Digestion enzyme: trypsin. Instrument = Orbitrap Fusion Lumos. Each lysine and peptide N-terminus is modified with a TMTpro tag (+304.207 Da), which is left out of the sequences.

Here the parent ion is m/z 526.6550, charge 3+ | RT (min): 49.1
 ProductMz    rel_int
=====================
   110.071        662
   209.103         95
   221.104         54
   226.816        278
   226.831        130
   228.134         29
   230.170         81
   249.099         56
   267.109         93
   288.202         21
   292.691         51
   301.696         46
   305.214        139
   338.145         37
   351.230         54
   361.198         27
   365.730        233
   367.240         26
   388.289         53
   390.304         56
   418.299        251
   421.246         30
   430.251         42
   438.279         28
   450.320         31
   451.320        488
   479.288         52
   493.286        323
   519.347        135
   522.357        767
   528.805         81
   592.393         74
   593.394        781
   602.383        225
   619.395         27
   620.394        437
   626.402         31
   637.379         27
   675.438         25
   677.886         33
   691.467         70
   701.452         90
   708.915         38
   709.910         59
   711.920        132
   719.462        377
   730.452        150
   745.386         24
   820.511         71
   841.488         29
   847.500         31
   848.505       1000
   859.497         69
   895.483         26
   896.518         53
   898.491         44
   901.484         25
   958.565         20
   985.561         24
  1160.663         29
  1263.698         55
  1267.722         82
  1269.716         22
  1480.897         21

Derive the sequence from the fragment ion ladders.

Precursor m/z = 526.6550, charge = 3+, neutral mass = 1576.943 Da.

We read the y series from the C-terminus, starting from water plus a proton (19.018):
y1 451.320: +432.302 = K(+304.21)
y2 522.357: +71.037 = A
y3 593.394: +71.037 = A
y4 730.452: +137.058 = H
y5 859.497: +129.045 = E
y6 958.565: +99.068 = V
y8 1160.663: +202.098 = a gap consistent with T + T
The whole peptide (MH+) lies 417.29 above the last y ion, matching L/I with the terminal +304.21

With a proton (1.007) as the starting point, the b ladder from the N-terminus reads:
b1 418.299: +417.292 = L/I with the terminal +304.21
b2 519.347: +101.048 = T
b3 620.394: +101.047 = T
b4 719.462: +99.068 = V
b5 848.505: +129.043 = E
b6 985.561: +137.056 = H
Subtract the last b ion from the whole peptide (MH+, less water): 574.38 = a gap of unknown composition

Peptide matched to the spectrum: ITTVEHAAK, computed mass 1576.943 Da. The steps do not tell L from I, so the letters chosen there are not shown by the ladders.

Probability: 99%
Peak annotations:
| m/z | ion |
|---|---|
| 451.320 | y1 +K |
| 522.357 | y2 +A |
| 593.394 | y3 +A |
| 730.452 | y4 +H |
| 365.730 | y4(2+) |
| 859.497 | y5 +E |
| 430.251 | y5(2+) |
| 958.565 | y6 +V |
| 1160.663 | y8 +TT |
| 418.299 | b1 +I |
| 519.347 | b2 +T |
| 620.394 | b3 +T |
| 719.462 | b4 +V |
| 848.505 | b5 +E |
| 985.561 | b6 +H |
| 493.286 | b6(2+) |
| 528.805 | b7(2+) +A |
| 841.488 | y5-H2O |
| 421.246 | y5-H2O(2+) |
| 602.383 | b3-H2O |
| 701.452 | b4-H2O |
| 390.304 | a1 |
| 592.393 | a3 |
| 691.467 | a4 |
| 820.511 | a5 |
| 209.103 | internal HA |
| 249.099 | internal EH-H2O |
| 267.109 | internal EH |
| 338.145 | internal EHA |
| 110.071 | H immonium |
| 305.214 | cleaved tag |